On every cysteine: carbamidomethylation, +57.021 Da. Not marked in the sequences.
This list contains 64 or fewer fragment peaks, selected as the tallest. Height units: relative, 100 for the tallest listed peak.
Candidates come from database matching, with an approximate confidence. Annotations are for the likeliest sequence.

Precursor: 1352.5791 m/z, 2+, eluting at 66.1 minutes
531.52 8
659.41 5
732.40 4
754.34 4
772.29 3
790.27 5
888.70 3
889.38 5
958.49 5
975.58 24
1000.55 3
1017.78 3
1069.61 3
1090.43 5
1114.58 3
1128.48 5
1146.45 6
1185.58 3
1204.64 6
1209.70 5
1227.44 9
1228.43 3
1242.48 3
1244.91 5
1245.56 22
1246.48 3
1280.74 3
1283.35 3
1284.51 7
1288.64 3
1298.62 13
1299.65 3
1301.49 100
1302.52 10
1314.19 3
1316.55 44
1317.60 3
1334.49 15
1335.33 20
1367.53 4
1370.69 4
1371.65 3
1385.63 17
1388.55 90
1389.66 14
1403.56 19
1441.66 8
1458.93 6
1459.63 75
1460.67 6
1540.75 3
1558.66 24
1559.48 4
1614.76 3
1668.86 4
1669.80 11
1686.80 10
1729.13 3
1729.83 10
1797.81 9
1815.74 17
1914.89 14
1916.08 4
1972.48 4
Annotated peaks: 732.40 [y7] | 975.58 [y9] | 1090.43 [y10] | 1204.64 [y11] | 1301.49 [y12] | 1388.55 [y13] | 1459.63 [y14] | 1558.66 [y15] | 1686.80 [y16] | 1815.74 [y17] | 1914.89 [y18] | 790.27 [b7] | 889.38 [b8] | 1146.45 [b10] | 1245.56 [b11] | 1316.55 [b12] | 1403.56 [b13] | 1614.76 [b15] | 1729.83 [b16] | 1284.51 [y12-NH3] | 1370.69 [y13-H2O] | 1441.66 [y14-H2O] | 1540.75 [y15-H2O] | 1668.86 [y16-H2O] | 1669.80 [y16-NH3] | 1797.81 [y17-H2O] | 772.29 [b7-H2O] | 1128.48 [b10-H2O] | 1227.44 [b11-H2O] | 1298.62 [b12-H2O] | 1385.63 [b13-H2O] | 1288.64 [a12] | 1246.48 [b11 M+1] | 1302.52 [y12 M+1] | 1317.60 [b12 M+1] | 1389.66 [y13 M+1] | 1460.67 [y14 M+1] | 1559.48 [y15 M+1] | 1916.08 [y18 M+1]
Likeliest peptide: MPEDTTDVEQVASPNDNESNPSEAK
Confidence: confident, 99%
Molecular formula: C108H170N30O49S; Theoretical neutral mass: 2703.1454 Da; Precursor error: -0.6 ppm; Bonds covered: 11 of 24; Protein's organism: Saccharomyces cerevisiae; Precursor neutral mass: 2703.144 Da; Stretches of unproven order: M1-D7, N17-E18, S19-K25

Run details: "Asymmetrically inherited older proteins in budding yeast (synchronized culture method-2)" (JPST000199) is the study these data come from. The sample comes from Saccharomyces cerevisiae. The study seeks yeast proteins whose older copies are preferentially retained by mother cells at division, which may contribute to replicative aging. Virgin G1 cells were grown through one synchronized cycle while newly synthesized proteins were labelled with stable-isotope amino acids; mother and daughter cells were then separated and their proteomes analysed in three datasets, each fractionated. Sample conditions: run type: fraction series; material: mother cells; time: one synchronized cell cycle from virgin G1 cells; fraction: 1. Protease: trypsin. The spectra were recorded on LTQ Orbitrap. Fragments were measured at unit resolution, so match them within 0.5 m/z.